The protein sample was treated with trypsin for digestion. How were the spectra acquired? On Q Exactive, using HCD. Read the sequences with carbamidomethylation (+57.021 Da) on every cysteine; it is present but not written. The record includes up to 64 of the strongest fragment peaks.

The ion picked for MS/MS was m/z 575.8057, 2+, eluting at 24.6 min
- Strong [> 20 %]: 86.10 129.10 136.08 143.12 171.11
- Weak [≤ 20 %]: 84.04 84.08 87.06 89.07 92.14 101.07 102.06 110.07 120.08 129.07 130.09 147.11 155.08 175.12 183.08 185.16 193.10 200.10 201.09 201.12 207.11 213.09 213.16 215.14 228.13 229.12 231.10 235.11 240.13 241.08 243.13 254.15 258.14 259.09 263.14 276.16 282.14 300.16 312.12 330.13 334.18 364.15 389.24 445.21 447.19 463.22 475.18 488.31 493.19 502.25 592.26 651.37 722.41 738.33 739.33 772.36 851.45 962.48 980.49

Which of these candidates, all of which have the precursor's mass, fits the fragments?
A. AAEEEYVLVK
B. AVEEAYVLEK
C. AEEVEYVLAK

Final answer: B, AVEEAYVLEK. Per candidate, the matched b and y ions number 1 for A, 10 for B and 4 for C.

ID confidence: very strong
Ion assignments: E-H2O immonium 84.04; K-NH3 immonium 84.08; L/I immonium 86.10; E immonium 102.06; y1-H2O 129.10; y1-NH3 130.09; Y immonium 136.08; a2 143.12; y1 147.11; b2 171.11; internal EA-H2O 183.08; internal VL-CO 185.16; internal EA 201.09; internal VE-CO 201.12; internal AY-CO 207.11; internal VL 213.16; internal LE-CO 215.14; internal VE 229.12; internal EE-CO 231.10; internal AY 235.11; internal EE-H2O 241.08; internal LE 243.13; y2-H2O 258.14; internal EE 259.09; internal YV 263.14; y2 276.16; b3-H2O 282.14; b3 300.16; internal EEA-H2O 312.12; internal EEA 330.13; internal AYV 334.18; internal EAY 364.15; y3 389.24; internal EAYV 463.22; y4 488.31; internal EEAY 493.19; y5 651.37; y6 722.41; y7 851.45; y8-H2O 962.48; y8 980.49